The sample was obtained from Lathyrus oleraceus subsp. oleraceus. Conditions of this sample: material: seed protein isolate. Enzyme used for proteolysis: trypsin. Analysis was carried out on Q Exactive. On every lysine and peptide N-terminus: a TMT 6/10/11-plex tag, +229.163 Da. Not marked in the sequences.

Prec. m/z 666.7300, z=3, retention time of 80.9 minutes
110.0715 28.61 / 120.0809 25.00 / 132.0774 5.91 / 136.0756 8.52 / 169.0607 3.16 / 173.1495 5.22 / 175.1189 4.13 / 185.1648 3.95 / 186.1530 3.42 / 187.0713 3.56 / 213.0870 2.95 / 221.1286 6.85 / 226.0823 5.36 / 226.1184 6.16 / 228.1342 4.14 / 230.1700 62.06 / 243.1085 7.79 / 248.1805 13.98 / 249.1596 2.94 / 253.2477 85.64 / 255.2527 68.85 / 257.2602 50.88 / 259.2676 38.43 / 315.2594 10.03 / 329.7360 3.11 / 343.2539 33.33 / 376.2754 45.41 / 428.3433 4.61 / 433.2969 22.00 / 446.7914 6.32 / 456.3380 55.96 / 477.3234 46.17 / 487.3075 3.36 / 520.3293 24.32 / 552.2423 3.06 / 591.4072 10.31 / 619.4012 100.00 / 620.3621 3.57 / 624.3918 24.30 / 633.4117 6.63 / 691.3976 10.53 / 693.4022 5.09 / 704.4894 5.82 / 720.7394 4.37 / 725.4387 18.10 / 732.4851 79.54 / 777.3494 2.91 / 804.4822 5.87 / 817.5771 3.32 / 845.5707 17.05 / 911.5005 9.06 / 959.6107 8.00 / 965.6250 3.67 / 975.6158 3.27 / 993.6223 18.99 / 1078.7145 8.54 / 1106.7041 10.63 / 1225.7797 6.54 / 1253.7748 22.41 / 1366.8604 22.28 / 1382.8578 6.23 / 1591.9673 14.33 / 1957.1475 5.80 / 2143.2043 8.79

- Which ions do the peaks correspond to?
  376.2754 is y1 +K; 477.3234 is y2 +T; 624.3918 is y3 +F; 725.4387 is y4 +T; 911.5005 is y6 +GE; 343.2539 is b1 +L; 456.3380 is b2 +L; 619.4012 is b3 +Y; 732.4851 is b4 +L; 845.5707 is b5 +L; 959.6107 is b6 +N; 315.2594 is a1; 428.3433 is a2; 591.4072 is a3; 704.4894 is a4; 817.5771 is a5; 169.0607 is GE-18 internal; 187.0713 is GE internal; 228.1342 is LN internal; 243.1085 is NQ internal; 120.0809 is immonium F; 136.0756 is immonium Y; 230.1700 is intact tag

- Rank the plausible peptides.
  LLYLLNQGETFTK
Conf.: very high